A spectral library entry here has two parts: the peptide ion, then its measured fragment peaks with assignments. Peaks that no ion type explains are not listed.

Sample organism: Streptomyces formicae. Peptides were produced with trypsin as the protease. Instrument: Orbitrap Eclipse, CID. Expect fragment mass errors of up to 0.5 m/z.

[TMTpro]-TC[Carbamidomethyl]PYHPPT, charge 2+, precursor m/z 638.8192
217.13 7 y2
314.19 49 y3
433.22 2 y4-18
451.29 2 y4
482.26 14 b5^2
530.76 9 b6^2
566.26 3 b2
629.90 5 parent-18^2
826.39 10 b4
827.30 1 b4 13C
935.47 7 a5
963.48 100 b5
964.44 10 b5 13C
Confidence in the match: almost certain, 99%

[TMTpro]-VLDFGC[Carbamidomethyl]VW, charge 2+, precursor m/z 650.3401
188.07 7 y1-17
205.13 16 y1
304.17 19 y2
404.29 5 b1
464.16 4 y3
517.36 11 b2
632.37 39 b3
633.33 14 b3 13C
641.39 26 parent-18^2
668.31 10 y5
779.37 5 b4
783.29 9 y6
836.50 6 b5
896.33 6 y7
996.54 62 b6
997.44 7 b6 13C
1095.58 100 b7
1096.56 16 b7 13C
Confidence in the match: almost certain, 99%